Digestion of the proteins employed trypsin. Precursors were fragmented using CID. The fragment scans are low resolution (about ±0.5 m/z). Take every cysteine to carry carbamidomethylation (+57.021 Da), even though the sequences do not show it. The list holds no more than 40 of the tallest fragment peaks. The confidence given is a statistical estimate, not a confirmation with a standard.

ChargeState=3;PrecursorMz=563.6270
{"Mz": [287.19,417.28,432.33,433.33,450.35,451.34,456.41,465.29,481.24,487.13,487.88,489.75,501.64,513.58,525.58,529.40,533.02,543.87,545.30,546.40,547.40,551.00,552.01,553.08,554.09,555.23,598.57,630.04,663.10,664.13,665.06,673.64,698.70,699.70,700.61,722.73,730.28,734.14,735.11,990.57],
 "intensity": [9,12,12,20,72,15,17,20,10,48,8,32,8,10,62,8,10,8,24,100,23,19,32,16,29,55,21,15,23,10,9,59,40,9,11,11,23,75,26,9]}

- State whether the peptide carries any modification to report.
  No reportable modification.

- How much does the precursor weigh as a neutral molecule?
  Applying (m/z − 1.00728) × 3 yields 1687.859 Da.

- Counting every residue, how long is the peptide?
  15 residues long.

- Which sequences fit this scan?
  DDLSKKTSNDEPLVK 99%

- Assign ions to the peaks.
  456.41  y4
487.13  y13+++
501.64  y9++
525.58  y14+++
543.87  b10-H2O++
630.04  y11++
673.64  y12++
700.61  y6
722.73  b13++
730.28  y13++

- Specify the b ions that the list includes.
  b13.